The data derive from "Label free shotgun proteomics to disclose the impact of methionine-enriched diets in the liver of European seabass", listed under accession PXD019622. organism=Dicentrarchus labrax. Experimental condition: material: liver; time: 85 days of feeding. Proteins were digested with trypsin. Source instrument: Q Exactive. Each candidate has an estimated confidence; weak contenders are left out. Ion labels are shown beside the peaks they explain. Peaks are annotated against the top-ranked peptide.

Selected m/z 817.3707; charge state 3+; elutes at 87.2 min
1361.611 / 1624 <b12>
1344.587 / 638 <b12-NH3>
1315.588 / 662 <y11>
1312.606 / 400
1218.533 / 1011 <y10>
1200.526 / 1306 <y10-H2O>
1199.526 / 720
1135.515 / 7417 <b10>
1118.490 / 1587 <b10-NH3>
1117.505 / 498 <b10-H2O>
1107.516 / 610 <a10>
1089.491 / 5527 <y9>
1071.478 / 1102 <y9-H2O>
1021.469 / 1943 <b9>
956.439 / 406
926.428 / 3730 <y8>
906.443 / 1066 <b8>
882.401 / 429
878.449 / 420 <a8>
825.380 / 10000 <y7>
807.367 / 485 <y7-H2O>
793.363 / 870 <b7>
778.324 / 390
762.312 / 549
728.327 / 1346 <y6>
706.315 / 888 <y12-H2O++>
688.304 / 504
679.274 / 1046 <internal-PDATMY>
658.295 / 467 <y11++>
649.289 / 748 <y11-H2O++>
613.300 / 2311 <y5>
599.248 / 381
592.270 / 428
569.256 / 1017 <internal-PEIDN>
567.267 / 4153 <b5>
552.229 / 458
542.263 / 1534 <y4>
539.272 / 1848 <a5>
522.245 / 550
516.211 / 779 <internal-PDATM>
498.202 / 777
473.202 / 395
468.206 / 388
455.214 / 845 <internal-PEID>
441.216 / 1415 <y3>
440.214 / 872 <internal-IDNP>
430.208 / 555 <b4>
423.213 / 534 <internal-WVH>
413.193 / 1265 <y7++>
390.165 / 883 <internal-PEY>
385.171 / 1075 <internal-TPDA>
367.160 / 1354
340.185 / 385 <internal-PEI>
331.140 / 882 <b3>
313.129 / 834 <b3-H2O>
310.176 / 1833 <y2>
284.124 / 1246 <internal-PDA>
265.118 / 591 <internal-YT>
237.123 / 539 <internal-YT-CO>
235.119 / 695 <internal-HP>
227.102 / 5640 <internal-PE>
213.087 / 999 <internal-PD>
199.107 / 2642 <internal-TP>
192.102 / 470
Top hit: GSWVHPEIDNPEYTPDATMYK - 0.99
Formula: C110H156N26O36S; Calculated monoisotopic mass: 2449.0896 Da; Precursor mass error: +0.3 ppm; Share of listed intensity explained: 90%; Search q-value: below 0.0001; Observed mass: 2449.090 Da; Order not shown by the fragments: G1-W3, P6-E7, Y20-K21